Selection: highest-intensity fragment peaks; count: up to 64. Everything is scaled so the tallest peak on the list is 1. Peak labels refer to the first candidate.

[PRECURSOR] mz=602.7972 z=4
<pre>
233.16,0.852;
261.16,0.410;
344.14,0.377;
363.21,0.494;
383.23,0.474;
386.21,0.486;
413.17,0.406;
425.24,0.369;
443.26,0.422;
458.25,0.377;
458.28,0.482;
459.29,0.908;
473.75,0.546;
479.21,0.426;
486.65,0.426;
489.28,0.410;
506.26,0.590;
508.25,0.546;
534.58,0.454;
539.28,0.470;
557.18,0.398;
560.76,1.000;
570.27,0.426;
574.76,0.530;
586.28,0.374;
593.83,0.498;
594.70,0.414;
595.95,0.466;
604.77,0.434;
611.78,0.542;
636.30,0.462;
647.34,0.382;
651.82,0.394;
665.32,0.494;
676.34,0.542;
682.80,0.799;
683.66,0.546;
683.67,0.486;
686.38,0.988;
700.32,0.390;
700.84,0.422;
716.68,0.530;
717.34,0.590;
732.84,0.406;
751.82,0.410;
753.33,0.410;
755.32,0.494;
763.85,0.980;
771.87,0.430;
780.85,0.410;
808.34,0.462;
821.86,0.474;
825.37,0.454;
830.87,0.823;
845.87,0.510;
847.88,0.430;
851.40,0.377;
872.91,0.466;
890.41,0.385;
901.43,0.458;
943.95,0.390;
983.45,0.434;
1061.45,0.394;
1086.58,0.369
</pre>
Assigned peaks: y4 = 459.29; y11²⁺ = 647.34; y15²⁺ = 890.41; y19³⁺ = 716.68; b2 +FL = 261.16; b8-H2O²⁺ = 425.24; a2 = 233.16
Potential peptides: {"FLTPGLTHTM(+15.99)EQHVDPEALQK": 0.60}
Measured neutral mass: 2407.160 Da

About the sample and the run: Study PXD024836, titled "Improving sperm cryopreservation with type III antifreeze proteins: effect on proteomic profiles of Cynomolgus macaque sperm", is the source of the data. Experimental condition: organism: Macaca fascicularis; material: sperm. Proteins were cut into peptides with trypsin. MS/MS acquired on timsTOF Pro.